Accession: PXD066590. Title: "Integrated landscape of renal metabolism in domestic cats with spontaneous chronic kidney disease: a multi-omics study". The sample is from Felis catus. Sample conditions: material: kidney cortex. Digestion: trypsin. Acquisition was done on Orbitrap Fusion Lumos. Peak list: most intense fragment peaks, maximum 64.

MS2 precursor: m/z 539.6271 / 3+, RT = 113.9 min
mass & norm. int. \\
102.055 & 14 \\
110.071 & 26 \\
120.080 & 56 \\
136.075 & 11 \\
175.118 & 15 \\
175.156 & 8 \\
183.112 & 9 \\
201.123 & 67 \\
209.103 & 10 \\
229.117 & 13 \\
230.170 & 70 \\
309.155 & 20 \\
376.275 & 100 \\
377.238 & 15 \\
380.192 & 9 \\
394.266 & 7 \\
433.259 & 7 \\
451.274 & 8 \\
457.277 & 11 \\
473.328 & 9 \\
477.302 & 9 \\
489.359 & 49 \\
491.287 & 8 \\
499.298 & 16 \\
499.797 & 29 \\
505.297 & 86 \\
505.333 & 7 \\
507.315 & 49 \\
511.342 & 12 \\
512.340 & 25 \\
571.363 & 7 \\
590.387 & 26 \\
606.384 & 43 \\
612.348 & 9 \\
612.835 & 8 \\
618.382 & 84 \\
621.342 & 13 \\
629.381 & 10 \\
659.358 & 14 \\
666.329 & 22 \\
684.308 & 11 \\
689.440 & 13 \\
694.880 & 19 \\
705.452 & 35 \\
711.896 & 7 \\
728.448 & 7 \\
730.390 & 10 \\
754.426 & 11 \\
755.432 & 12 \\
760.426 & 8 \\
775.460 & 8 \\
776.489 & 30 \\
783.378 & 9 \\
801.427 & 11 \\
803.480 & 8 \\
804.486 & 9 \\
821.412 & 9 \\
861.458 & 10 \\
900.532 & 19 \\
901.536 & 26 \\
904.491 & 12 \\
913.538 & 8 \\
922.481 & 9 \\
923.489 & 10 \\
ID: DLFQEAHAVVMK(+229.16) [secure]
Modifications: a TMT 6/10/11-plex tag on K12
Precursor mass error: -0.0 ppm
Bonds covered: 8 of 11
Peaks accounted for:
- 102.055: imm E
- 110.071: imm H
- 120.080: imm F
- 201.123: a2
- 229.117: b2
- 230.170: tag ion
- 376.275: y1
- 457.277: y6++
- 507.315: y2
- 606.384: y3
- 612.835: y9-NH3++
- 621.342: y9++
- 694.880: y10++
- 705.452: y4
- 776.489: y5